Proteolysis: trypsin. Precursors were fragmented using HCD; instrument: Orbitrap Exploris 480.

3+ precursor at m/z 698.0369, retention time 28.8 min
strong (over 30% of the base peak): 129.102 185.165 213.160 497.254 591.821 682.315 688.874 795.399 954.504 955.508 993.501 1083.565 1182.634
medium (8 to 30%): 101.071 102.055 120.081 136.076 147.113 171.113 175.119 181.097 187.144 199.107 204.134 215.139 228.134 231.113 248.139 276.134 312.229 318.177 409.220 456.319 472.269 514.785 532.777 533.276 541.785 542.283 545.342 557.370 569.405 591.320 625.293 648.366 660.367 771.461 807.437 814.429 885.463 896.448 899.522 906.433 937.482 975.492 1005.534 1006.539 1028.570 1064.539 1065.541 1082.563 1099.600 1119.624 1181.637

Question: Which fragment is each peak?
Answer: 101.071 (Imm-Q), 102.055 (Imm-E), 136.076 (Imm-Y), 175.119 (y1+), 187.144 (a2+), 215.139 (b2+), 409.220 (y3+), 456.319 (b4+), 497.254 (y9++), 514.785 (b9++), 532.777 (y10++), 541.785 (b10-NH3++), 569.405 (b5+), 625.293 (y5+), 682.315 (y6+), 771.461 (b7+), 795.399 (y7+), 896.448 (y8+), 899.522 (b8+), 975.492 (y9-H2O+), 993.501 (y9+), 1028.570 (b9+), 1064.539 (y10+), 1099.600 (b10+)

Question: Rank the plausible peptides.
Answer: TLKLLSDQEAPTLGTDAYR (0.99)
Further peaks fit a co-eluting peptide: VIVQFFDKVNGK/2 at m/z 697.40, with 147.113 (y1+), 204.134 (y2+), 213.160 (b2+), 312.229 (b3+), 318.177 (y3+), 545.342 (y5+), 660.367 (y6+), 807.437 (y7+), 954.504 (y8+), 1082.563 (y9+), 1181.637 (y10+)